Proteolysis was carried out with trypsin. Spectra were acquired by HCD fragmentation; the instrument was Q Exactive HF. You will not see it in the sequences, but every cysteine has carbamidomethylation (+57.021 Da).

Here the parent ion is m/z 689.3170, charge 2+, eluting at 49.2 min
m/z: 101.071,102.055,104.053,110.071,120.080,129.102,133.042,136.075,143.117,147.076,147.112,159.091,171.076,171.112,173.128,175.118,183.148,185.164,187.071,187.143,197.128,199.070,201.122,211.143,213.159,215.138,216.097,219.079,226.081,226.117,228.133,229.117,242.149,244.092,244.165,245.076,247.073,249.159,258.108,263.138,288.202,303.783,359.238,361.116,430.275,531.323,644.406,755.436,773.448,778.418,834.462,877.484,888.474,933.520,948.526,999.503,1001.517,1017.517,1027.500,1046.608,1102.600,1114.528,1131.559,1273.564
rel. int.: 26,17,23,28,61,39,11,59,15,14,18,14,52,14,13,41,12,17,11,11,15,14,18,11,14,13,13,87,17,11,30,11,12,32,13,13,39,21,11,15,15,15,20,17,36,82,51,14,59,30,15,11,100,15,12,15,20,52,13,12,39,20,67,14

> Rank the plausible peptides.
DMNEDELTAAIR
Conf.: 99%

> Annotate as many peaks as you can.
175.12 y1 | 288.20 y2 | 359.24 y3 | 430.28 y4 | 531.32 y5 | 644.41 y6 | 773.45 y7 | 888.47 y8 | 1017.52 y9 | 1131.56 y10 | 247.07 b2 | 361.12 b3 | 755.44 y7-H2O | 999.50 y9-H2O | 1114.53 y10-NH3 | 219.08 a2 | 187.14 int LT-CO | 197.13 int LT-H2O | 215.14 int LT | 216.10 int NE-CO | 226.08 int NE-H2O | 244.09 int NE | 245.08 int ED | 102.06 immonium E | 104.05 immonium M

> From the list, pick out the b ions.
b2 and b3.

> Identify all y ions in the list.
y1, y2, y3, y4, y5, y6, y7, y8, y9 and y10.

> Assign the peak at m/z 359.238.
Ion: y3. m/z: 359.238. Corresponds to the last 3 residues (AIR), charge 1+.

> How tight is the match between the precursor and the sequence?
Taking 689.3194 as the calculated m/z, the error equals -3.4 ppm.